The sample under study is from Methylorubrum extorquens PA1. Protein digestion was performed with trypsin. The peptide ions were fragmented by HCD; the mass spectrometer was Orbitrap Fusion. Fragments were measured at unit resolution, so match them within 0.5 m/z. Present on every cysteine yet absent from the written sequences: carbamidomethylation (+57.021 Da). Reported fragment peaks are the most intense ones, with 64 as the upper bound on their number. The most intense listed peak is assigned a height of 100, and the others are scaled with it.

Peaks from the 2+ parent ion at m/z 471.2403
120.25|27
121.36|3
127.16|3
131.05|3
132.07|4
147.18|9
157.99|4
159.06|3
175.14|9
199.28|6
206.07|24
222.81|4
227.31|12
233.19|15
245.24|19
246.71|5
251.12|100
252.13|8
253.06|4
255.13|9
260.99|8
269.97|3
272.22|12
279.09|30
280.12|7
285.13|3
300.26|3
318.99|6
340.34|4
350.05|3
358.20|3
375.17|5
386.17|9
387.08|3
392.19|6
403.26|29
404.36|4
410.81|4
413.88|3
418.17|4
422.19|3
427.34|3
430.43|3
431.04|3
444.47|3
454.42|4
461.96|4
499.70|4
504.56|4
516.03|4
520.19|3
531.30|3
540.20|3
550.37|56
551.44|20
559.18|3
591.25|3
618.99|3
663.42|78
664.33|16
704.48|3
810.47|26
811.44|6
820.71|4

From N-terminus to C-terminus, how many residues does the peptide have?
Its length is 7 residues.

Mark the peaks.
y1 +R at 175.14; y2 +P at 272.22; y3 +M at 403.26; y4 +F at 550.37; y5 +L at 663.42; y6 +F at 810.47; b2 +MF at 279.09; b3 +L at 392.19; y2-NH3 at 255.13; y3-NH3 at 386.17; a2 at 251.12; Imm-F at 120.25; y3-NH3 isotope at 387.08; y3 isotope at 404.36; y4 isotope at 551.44; y5 isotope at 664.33; y6 isotope at 811.44

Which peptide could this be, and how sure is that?
1. MFLFMPR (confidence 99%)

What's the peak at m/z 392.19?
mz=392.19; ion=b3; description=the first 3 residues (MFL), charge 1+

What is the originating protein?
Major royal jelly protein (KEC54_03380, A0AAX3WJH3), residues 63 to 69 (not unique: other genes encoding it, 1).